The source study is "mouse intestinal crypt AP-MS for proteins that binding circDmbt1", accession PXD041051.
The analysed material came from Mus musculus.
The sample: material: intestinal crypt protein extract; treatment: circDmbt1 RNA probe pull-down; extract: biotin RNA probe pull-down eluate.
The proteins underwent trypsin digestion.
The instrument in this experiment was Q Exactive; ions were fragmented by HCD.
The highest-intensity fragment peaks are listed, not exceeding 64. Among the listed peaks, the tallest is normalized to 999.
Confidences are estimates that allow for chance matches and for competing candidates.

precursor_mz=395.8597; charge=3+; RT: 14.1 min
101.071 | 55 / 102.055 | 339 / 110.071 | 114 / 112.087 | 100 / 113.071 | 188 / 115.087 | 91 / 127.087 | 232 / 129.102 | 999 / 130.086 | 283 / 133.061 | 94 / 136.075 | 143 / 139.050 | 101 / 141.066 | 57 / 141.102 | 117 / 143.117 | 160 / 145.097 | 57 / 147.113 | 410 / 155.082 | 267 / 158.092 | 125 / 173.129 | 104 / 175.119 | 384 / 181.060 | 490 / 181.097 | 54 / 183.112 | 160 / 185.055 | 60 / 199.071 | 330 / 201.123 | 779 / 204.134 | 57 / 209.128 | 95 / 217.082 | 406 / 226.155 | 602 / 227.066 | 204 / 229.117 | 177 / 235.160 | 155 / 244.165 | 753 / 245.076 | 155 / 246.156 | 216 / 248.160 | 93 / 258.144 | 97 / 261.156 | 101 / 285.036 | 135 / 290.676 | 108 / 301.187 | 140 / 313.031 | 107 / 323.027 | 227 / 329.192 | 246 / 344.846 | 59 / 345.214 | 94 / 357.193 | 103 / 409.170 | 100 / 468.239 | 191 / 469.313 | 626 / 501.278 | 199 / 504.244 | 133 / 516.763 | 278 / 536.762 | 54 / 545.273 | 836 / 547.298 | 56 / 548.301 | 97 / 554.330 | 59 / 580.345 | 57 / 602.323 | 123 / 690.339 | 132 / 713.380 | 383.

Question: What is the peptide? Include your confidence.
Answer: EDDIDEPKPK
Assignment confidence: confident
Alternative assignments: none

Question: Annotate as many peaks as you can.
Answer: 129.102: y1-18, 244.165: y2, 469.313: y4, 226.155: y2-18, 147.113: y1, 217.082: a2, 713.380: y6, 102.055: a1, 130.086: y1-17, 227.066: b2-18, 235.160: y4^2, 245.076: b2, 290.676: y5-18^2, 357.193: y6^2, 580.345: y5-18

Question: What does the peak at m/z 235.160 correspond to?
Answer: The annotation at m/z 235.160 is y4^2, which stands for the last 4 residues (PKPK), charge 2+.

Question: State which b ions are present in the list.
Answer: b2.

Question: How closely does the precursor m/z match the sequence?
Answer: +1.0 ppm, based on a calculated m/z of 395.8593.

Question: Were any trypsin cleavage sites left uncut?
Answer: Zero.